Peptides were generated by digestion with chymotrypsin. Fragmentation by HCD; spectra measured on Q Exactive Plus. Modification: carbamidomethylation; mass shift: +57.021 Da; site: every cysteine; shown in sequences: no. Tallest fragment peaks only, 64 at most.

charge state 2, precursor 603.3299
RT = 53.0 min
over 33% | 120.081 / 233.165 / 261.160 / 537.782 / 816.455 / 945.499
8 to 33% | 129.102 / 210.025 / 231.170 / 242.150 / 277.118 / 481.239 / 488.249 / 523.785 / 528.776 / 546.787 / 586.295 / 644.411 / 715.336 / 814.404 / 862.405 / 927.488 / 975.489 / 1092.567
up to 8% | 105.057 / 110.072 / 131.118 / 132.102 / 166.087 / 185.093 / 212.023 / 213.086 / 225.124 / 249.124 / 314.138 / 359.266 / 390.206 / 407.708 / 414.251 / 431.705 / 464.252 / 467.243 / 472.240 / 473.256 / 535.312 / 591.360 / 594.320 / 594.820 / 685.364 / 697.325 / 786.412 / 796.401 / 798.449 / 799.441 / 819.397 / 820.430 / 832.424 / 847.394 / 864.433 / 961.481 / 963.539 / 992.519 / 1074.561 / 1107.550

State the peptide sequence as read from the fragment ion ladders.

A neutral mass of 1204.645 Da follows from the precursor at m/z 603.3299 with charge 2+.

With water plus a proton (19.018) as the starting point, the y ladder from the C-terminus reads:
y1 132.102: +113.084 = L/I
y2 231.170: +99.068 = V
y3 359.266: +128.096 = K
y5 644.411: +285.145 = a mass that would fit E + R, or V + W
y7 816.455: +172.044 = a mass that would fit D + G
y8 945.499: +129.044 = E
y9 1092.567: +147.068 = F
MH+ exceeds the last y ion by 113.09, corresponding to L/I

b ladder, read from the N-terminal end, beginning with a proton (1.007):
b2 261.160: +260.153 = a mass that would fit F + L/I
b3 390.206: +129.046 = E
b? 847.394: +457.188 = an unassigned stretch
b? 975.489: +128.095 = K
b? 1074.561: +99.072 = V
From: last b ion; to: whole peptide (MH+ - H2O); difference: 113.08 = L/I

Reading, N- to C-terminus: LFE<gap 172.044><gap 285.145>KVL (unresolved stretches are given as masses). L = Leu or Ile.

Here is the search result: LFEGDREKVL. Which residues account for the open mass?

172.044 Da is GD, whose residues add up to 172.048.
285.145 Da is RE, whose residues add up to 285.144.
Peptide mass: 1204.645 Da (calculated).

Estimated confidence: almost certain, 99%
Annotation: 120.081: Imm-F | 132.102: y1 | 231.170: y2 | 233.165: a2 | 249.124: int. FE-CO | 261.160: b2 | 277.118: int. FE | 359.266: y3 | 390.206: b3 | 464.252: y8-H2O^2+ | 473.256: y8^2+ | 488.249: b8^2+ | 528.776: b9-H2O^2+ | 537.782: b9^2+ | 546.787: y9^2+ | 594.320: precursor-H2O^2+ | 594.820: precursor-NH3^2+ | 644.411: y5 | 798.449: y7-H2O | 816.455: y7 | 819.397: a7 | 847.394: b7 | 927.488: y8-H2O | 945.499: y8 | 975.489: b8 | 1074.561: b9 | 1092.567: y9